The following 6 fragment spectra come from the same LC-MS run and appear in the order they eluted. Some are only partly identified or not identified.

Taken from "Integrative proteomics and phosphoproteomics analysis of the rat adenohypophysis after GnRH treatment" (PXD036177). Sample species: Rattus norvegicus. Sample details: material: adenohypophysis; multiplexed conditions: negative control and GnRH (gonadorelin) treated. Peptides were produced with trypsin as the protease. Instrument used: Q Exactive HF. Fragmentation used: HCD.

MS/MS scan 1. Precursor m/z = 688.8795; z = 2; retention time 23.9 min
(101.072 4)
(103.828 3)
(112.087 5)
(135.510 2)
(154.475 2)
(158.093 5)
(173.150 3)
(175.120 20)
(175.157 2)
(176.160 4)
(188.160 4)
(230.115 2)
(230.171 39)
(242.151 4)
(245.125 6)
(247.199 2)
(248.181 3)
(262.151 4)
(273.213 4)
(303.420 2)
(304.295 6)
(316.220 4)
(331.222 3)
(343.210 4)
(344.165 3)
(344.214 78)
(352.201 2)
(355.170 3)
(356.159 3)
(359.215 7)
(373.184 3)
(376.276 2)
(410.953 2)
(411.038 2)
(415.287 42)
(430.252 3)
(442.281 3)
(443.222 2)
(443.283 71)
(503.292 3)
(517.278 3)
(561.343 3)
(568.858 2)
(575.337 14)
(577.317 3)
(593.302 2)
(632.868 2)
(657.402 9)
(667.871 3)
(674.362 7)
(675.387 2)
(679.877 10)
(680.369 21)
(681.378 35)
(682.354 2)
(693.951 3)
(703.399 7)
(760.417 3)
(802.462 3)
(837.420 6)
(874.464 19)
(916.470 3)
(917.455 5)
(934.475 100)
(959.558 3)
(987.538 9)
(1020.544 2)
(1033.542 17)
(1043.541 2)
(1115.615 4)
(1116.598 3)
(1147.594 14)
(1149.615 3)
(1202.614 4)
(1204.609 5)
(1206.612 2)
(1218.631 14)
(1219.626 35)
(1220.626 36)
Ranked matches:
1. [TMT6plex]-NVPYGNIQSR - confident, 99%
Molecular formula: C57[13C]4H98N17[15N]O18
Precursor error: +2.4 ppm
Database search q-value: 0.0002
Source protein: Polypeptide N-acetylgalactosaminyltransferase (Galnt2, D3ZFD2)
Stretches of unproven order: none
Interpreted peaks: imm(Q) at 101.072, imm(R-NH3) at 112.087, y1-NH3 at 158.093, y1 at 175.120, whole tag at 230.171, int IQ at 242.151, y2-NH3 at 245.125, y2 at 262.151, a1 at 316.220, b1 at 344.214, y3-NH3 at 373.184, a2 at 415.287, b2 at 443.283, y4 at 503.292, y9++ at 517.278, y6 at 674.362, parent-H2O++ at 679.877, parent-NH3++ at 680.369, b4 at 703.399, b5 at 760.417, y7 at 837.420, b6 at 874.464, y8-H2O at 916.470, y8-NH3 at 917.455, y8 at 934.475, a7 at 959.558, b7 at 987.538, y9 at 1033.542, b8 at 1115.615

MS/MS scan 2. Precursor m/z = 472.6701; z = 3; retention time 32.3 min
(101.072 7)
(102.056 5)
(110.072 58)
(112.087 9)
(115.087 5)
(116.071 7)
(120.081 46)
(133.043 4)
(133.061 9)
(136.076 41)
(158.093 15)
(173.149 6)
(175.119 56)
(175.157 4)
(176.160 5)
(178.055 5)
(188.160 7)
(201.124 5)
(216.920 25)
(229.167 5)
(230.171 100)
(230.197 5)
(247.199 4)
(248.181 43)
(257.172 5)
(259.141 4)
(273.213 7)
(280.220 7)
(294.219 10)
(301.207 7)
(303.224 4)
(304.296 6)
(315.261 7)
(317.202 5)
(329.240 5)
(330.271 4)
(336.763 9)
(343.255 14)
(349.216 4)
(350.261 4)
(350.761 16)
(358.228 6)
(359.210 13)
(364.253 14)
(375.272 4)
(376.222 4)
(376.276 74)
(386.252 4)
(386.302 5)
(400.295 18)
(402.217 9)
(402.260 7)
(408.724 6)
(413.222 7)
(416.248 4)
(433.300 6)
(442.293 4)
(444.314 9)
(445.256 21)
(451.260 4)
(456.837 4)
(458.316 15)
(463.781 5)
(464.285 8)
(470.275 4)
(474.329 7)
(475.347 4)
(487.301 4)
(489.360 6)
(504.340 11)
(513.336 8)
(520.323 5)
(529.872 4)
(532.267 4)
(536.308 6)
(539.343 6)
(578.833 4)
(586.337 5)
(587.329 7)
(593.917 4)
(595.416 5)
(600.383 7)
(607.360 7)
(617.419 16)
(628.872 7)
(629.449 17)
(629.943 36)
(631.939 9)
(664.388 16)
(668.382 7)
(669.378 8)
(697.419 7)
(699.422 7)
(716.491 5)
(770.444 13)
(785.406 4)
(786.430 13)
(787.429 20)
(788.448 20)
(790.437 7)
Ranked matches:
1. [TMT6plex]-K[TMT6plex]LIVAGK[TMT6plex] - likely, 70%
2. [TMT6plex]-K[TMT6plex]LVIAGK[TMT6plex] - unlikely, 15%
Interpreted peaks for the first candidate: whole tag at 230.171, b1++ at 294.219, b2++ at 350.761, y1 at 376.276, y2 at 433.300, b4++ at 456.837, y3 at 504.340, y5 at 716.491

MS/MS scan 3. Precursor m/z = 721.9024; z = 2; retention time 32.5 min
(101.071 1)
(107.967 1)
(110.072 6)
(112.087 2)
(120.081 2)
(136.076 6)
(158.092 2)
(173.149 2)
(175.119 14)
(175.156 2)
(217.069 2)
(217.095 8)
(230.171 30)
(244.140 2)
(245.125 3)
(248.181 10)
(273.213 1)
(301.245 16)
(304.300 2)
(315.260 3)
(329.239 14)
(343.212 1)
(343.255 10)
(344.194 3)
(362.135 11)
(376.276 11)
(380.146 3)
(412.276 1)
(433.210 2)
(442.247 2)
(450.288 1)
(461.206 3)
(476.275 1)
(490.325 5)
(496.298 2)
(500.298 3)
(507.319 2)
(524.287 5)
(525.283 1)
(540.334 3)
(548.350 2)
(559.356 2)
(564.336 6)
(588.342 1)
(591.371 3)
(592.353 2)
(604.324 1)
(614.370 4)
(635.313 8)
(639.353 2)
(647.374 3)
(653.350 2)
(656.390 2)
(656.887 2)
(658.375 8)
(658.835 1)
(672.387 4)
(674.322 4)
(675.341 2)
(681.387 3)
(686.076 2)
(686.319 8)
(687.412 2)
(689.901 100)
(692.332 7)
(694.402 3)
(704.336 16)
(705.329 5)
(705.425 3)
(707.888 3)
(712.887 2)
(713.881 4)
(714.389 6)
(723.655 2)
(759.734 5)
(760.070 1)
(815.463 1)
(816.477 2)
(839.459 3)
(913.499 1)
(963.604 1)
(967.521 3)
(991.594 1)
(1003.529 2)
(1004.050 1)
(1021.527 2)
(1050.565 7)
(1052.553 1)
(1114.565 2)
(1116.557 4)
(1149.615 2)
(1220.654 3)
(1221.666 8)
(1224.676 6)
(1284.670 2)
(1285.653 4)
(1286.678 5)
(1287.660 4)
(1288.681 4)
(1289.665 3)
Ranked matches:
1. [TMT6plex]-VM[Oxidation]QFQGMK[TMT6plex] - probable, 90%
Molecular formula: C58[13C]8H109N13[15N]2O16S2
Precursor error: +5.2 ppm
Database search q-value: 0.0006
Source protein: Legumain (Lgmn, Q9R0J8)
Stretches of unproven order: F4-Q5
Interpreted peaks: imm(Q) at 101.071, imm(F) at 120.081, whole tag at 230.171, a1 at 301.245, b1 at 329.239, y1 at 376.276, b2-CH4SO at 412.276, b2 at 476.275, y2 at 507.319, b3-CH4SO at 540.334, y3 at 564.336, b3 at 604.324, parent-CH4SO++ at 689.901, parent-H2O++ at 712.887, b5-CH4SO at 815.463, y5 at 839.459, y6 at 967.521, b7-CH4SO at 1003.529, y7-CH4SO at 1050.565, y7 at 1114.565

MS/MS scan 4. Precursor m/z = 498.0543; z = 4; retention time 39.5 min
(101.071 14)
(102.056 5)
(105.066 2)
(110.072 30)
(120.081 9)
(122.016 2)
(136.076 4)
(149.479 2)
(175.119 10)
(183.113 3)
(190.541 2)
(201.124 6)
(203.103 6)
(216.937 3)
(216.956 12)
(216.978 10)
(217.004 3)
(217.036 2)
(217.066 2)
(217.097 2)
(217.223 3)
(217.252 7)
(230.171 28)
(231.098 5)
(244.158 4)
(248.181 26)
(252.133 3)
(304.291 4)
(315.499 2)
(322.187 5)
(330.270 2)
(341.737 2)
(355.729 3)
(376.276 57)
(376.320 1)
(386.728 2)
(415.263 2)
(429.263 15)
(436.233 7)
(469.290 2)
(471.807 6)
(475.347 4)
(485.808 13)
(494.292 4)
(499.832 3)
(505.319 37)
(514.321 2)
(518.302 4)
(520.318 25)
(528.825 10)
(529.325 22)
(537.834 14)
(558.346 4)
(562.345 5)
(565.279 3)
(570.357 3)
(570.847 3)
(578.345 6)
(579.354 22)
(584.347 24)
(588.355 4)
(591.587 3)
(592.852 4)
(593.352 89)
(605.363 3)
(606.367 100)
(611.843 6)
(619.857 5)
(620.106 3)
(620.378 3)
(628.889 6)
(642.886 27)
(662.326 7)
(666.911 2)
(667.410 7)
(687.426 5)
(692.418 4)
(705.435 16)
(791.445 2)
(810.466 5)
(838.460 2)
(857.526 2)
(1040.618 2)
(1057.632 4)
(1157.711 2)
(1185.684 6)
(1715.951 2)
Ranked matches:
1. [TMT6plex]-RQPVFISQVVTEK[TMT6plex] - confident, 99%
Molecular formula: C85[13C]8H155N21[15N]2O24
Precursor error: +2.8 ppm
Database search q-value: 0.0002
Source protein: Protein transport protein Sec31A (Sec31a, Q9Z2Q1)
Stretches of unproven order: R1-V4
Interpreted peaks: imm(Q) at 101.071, imm(E) at 102.056, imm(F) at 120.081, int IS-H2O at 183.113, int IS at 201.124, int TE-CO at 203.103, whole tag at 230.171, int TE at 231.098, y2-H2O++ at 244.158, b4++ at 355.729, y1 at 376.276, b5++ at 429.263, b6++ at 485.808, y2 at 505.319, b7-H2O++ at 520.318, b7++ at 529.325, b8-H2O++ at 584.347, y3-H2O at 588.355, b8++ at 593.352, y3 at 606.367, b9++ at 642.886, y4-H2O at 687.426, b10++ at 692.418, y4 at 705.435, b5 at 857.526, b7-NH3 at 1040.618, b7 at 1057.632, b8 at 1185.684

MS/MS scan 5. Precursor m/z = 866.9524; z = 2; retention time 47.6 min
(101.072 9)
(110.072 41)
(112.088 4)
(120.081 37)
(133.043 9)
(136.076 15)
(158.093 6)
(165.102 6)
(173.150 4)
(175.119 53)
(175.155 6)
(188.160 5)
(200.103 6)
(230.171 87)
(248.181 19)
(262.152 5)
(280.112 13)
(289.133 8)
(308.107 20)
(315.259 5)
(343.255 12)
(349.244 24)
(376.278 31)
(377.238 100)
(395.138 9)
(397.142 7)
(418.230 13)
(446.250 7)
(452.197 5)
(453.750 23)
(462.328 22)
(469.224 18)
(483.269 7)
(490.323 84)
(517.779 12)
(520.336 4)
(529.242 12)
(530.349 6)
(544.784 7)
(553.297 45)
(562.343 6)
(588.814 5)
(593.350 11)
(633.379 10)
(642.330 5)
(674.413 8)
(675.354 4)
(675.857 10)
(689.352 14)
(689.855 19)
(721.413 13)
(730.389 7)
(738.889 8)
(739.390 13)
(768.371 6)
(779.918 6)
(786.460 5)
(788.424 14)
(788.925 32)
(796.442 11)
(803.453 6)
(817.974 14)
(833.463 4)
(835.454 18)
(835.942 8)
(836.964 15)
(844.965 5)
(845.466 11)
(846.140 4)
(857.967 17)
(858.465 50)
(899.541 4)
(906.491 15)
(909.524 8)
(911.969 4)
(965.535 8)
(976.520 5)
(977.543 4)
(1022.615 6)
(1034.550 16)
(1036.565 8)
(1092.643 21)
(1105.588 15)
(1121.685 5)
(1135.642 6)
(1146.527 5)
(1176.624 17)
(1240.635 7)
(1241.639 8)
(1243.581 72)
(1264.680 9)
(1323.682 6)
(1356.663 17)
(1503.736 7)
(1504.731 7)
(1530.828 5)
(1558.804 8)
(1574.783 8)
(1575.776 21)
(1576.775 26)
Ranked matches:
1. [TMT6plex]-FLPSYQAVEYMR - confident, 99%
Molecular formula: C78[13C]4H122N17[15N]O21S
Precursor error: +2.6 ppm
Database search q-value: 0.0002
Source protein: N(4)-(Beta-N-acetylglucosaminyl)-L-asparaginase (Aga, P30919)
Stretches of unproven order: Y5-Q6, Y10-M11
Interpreted peaks: imm(Q) at 101.072, imm(R-NH3) at 112.088, imm(F) at 120.081, imm(Y) at 136.076, y1-NH3 at 158.093, y1 at 175.119, whole tag at 230.171, y2-NH3 at 289.133, a1 at 349.244, b1 at 377.238, y3-NH3 at 452.197, a2 at 462.328, y3 at 469.224, b2 at 490.323, b4 at 674.413, y6 at 768.371, b6 at 965.535, b7 at 1036.565, b8 at 1135.642, y9 at 1146.527, y10 at 1243.581, b9 at 1264.680, y11 at 1356.663
Looks chimeric with: [TMT6plex]-LSGPNNEAIDHVVILYAADK[TMT6plex] [z=3] - y1 at 376.278, y3 at 562.343, y4 at 633.379, y5 at 796.442, y6 at 909.524, y7 at 1022.615, y8 at 1121.685, b10 at 1240.635

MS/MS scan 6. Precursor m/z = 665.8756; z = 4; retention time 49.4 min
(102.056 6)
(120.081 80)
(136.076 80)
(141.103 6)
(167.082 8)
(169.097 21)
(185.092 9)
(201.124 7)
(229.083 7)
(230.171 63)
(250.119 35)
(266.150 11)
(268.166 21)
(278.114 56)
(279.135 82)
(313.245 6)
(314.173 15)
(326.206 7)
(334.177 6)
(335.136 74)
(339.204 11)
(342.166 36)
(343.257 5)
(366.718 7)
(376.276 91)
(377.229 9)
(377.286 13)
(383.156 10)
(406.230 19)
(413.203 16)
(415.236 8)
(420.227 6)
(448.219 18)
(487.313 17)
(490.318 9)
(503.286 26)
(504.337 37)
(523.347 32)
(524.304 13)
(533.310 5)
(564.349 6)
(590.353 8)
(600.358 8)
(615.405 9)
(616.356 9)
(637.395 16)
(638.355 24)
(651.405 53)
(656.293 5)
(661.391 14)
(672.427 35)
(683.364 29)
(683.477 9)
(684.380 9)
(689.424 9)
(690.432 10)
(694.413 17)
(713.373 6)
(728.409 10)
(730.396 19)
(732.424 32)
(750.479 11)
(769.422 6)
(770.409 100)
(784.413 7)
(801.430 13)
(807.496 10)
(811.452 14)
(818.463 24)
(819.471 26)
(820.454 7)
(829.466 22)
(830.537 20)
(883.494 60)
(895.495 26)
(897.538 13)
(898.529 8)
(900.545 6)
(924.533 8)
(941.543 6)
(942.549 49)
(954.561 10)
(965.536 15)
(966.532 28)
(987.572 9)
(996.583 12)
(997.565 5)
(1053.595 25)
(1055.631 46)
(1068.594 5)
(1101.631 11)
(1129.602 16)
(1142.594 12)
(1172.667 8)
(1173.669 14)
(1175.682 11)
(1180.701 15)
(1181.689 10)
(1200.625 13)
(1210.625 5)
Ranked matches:
1. [Acetyl]-ADLANEEK[TMT6plex]PAVAPSVFVFQK[TMT6plex] - confident, 99%
Molecular formula: C117[13C]8H196N26[15N]2O35
Precursor error: +4.0 ppm
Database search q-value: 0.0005
Stretches of unproven order: A1-D2, N5-E6, E7-K8, P9-A12, P13-V15
Interpreted peaks: imm(E) at 102.056, imm(F) at 120.081, b2 at 229.083, whole tag at 230.171, int PAV at 268.166, a3 at 314.173, y3++ at 326.206, int SVF at 334.177, int PAVA at 339.204, b3 at 342.166, y1 at 376.276, b4 at 413.203, y2-NH3 at 487.313, y2 at 504.337, int EEK[TMT6plex] at 616.356, y3 at 651.405, b6 at 656.293, int NEEK[TMT6plex] at 730.396, y4 at 750.479, y5 at 897.538, b8 at 1142.594, y8 at 1180.701
Looks chimeric with: [TMT6plex]-FFIGFGGK[TMT6plex] [z=2] - y3 at 490.318, b3 at 637.395, b4 at 694.413, y6 at 807.496, y7 at 954.561